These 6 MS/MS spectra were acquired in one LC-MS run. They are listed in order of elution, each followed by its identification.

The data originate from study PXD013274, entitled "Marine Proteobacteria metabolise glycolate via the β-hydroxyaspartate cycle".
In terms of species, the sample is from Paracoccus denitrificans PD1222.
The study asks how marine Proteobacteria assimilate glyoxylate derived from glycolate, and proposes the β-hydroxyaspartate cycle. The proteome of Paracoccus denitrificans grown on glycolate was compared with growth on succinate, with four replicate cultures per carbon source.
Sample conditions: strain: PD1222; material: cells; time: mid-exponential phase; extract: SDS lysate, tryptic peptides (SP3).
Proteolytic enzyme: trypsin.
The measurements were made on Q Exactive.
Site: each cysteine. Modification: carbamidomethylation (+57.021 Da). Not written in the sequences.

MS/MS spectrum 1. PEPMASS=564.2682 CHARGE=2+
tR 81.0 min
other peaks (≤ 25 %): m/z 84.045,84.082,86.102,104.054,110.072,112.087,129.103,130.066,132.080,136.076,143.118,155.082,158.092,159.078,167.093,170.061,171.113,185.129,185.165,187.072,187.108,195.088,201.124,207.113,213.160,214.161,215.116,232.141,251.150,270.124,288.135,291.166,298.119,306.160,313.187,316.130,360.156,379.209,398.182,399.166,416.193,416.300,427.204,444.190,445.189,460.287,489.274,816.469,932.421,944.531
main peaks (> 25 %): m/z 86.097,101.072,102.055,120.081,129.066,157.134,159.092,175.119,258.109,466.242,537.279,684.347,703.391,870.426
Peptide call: GAEWFASFGR [0.99]
Protein: NADH-quinone oxidoreductase chain 1 (nqo1, P29913); Taxon: Paracoccus denitrificans
Identified fragments:
684.347: y(6)
159.092: imm W
537.279: y(5)
129.066: b(2)
101.072: a(2)
120.081: imm F
102.055: imm E
870.426: y(7)
466.242: y(4)
175.119: y(1)
258.109: b(3)
84.045: imm E-H2O
316.130: int(EW)
288.135: int(EW-CO)
232.141: y(2)
379.209: y(3)
298.119: int(EW-H2O)
112.087: imm R-NH3
159.078: int(AS)
444.190: b(4)
416.193: a(4)
427.204: y(7)-NH3²⁺
215.116: y(2)-NH3
158.092: y(1)-NH3

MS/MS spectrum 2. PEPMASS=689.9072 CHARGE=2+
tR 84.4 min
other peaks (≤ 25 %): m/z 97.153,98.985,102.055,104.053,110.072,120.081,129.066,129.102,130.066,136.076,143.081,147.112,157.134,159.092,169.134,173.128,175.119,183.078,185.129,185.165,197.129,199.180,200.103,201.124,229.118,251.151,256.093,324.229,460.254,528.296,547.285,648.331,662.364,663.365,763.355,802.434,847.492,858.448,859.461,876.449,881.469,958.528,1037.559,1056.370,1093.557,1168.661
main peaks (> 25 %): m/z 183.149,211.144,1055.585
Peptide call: PLIPVGGQTLLDR [0.99]
Protein: Nucleotidyl transferase (Pden_2796, A1B5T6); Taxon: Paracoccus denitrificans
Identified fragments:
211.144: b(2)
1055.585: y(10)
183.149: a(2)
175.119: y(1)
324.229: b(3)
859.461: y(8)
528.296: y(10)²⁺
169.134: int(PV-CO)
197.129: int(PV)
958.528: y(9)
201.124: int(LD-CO)
1168.661: y(11)
229.118: int(LD)

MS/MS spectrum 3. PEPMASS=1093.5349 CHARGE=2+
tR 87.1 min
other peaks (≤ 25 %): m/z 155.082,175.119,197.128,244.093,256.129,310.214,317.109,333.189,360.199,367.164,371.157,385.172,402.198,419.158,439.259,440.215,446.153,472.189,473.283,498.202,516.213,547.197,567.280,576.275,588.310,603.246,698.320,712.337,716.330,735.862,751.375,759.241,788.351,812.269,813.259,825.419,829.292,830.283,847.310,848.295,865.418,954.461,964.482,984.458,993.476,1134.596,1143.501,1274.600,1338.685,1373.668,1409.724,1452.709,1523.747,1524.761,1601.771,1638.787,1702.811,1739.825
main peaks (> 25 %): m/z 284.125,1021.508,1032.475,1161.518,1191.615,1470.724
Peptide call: LSPGETMPVIEPFPDQDSAR [0.90]
Protein: Molybdopterin molybdenumtransferase (Pden_2141, A1B3Y9); Taxon: Paracoccus denitrificans
Identified fragments:
1470.724: y(13)
1032.475: y(9)
284.125: int(PGE)
1161.518: y(10)
516.213: int(PGETM)
1274.600: y(11)
385.172: int(PGET)
576.275: y(5)
788.351: y(7)
698.320: b(7)-H2O
716.330: b(7)
1702.811: y(15)
175.119: y(1)
1601.771: y(14)
333.189: y(3)
1143.501: y(10)-H2O
993.476: y(18)²⁺
155.082: int(PG)
244.093: int(DQ)
1373.668: y(12)
446.153: int(DQDS)
197.128: int(PV)
371.157: int(SPGE)
735.862: y(13)²⁺
419.158: int(GETM)
984.458: y(18)-H2O²⁺
310.214: int(PVI)
1452.709: y(13)-H2O
567.280: b(6)-H2O

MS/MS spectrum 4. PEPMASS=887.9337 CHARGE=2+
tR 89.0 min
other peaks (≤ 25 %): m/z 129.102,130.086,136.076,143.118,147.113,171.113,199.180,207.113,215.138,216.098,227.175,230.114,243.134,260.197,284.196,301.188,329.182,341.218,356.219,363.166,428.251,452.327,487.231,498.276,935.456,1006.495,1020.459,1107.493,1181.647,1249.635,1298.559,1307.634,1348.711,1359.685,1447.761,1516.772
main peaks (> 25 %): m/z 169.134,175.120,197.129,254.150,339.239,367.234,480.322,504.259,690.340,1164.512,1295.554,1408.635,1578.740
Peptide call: PVGIIMGSQSDWPTMR [0.99]
Protein: N5-carboxyaminoimidazole ribonucleotide mutase (purE, A1B450); Taxon: Paracoccus denitrificans
Identified fragments:
254.150: b(3)
339.239: a(4)
690.340: y(5)
367.234: b(4)
1295.554: y(11)
1408.635: y(12)
1164.512: y(10)
169.134: a(2)
197.129: b(2)
504.259: y(4)
480.322: b(5)
1578.740: y(14)
175.120: y(1)
1107.493: y(9)
284.196: int(GII)
227.175: int(II)
199.180: int(II-CO)
216.098: int(SQ)
1020.459: y(8)
452.327: a(5)
487.231: y(4)-NH3
143.118: int(GI-CO)
171.113: int(GI)

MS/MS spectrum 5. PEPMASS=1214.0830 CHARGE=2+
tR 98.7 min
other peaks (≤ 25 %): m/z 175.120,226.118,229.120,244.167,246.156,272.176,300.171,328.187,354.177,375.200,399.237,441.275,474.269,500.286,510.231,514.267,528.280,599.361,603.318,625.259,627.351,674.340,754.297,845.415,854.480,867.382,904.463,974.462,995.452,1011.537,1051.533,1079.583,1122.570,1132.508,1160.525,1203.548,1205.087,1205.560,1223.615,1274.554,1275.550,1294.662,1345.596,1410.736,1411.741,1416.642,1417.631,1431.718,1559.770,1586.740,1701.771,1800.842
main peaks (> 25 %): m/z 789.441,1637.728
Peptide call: HGLSDDEIQHATAFDPWFLAR at M+1 [0.99]
Protein: Carbamoyl phosphate synthase large chain (carB, A1B380); Taxon: Paracoccus denitrificans
Identified fragments:
789.441: y(6)
1637.728: b(15)
867.382: b(8)
246.156: y(2)
625.259: b(6)
1431.718: y(12)
1122.570: y(9)
1294.662: y(11)
1559.770: y(13)
995.452: b(9)
510.231: b(5)
175.120: y(1)
1203.548: b(11)
1132.508: b(10)
1205.087: p-NH3²⁺
1223.615: y(10)
754.297: b(7)
603.318: y(10)-H2O²⁺
1051.533: y(8)
904.463: y(7)

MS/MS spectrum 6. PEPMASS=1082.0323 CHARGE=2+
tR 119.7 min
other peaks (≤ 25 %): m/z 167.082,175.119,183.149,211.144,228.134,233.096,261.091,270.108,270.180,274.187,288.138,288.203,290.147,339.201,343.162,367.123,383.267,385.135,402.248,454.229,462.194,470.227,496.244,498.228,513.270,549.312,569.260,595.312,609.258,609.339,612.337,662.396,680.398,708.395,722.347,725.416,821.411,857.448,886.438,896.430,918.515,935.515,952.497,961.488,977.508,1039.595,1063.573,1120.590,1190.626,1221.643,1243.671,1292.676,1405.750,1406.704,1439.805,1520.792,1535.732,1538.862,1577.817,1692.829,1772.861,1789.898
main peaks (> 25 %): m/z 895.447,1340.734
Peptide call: EMLPN(+0.98)GDLATGQSWIFNLR [0.90]
Protein: Extracellular solute-binding protein, family 5 (Pden_1807, A1B310); Taxon: Paracoccus denitrificans
Identified fragments:
895.447: y(16)²⁺
175.119: y(1)
261.091: b(2)
1221.643: y(10)
1789.898: y(16)
385.135: int(PN(+0.98)GD)
549.312: y(4)
233.096: a(2)
1120.590: y(9)
1292.676: y(11)
935.515: y(7)
886.438: y(16)-H2O²⁺
1405.750: y(12)
569.260: int(PN(+0.98)GDLA)
1692.829: y(15)
288.203: y(2)
402.248: y(3)
270.108: int(PN(+0.98)G)
1063.573: y(8)
1577.817: y(14)
1520.792: y(13)
662.396: y(5)
1772.861: y(16)-NH3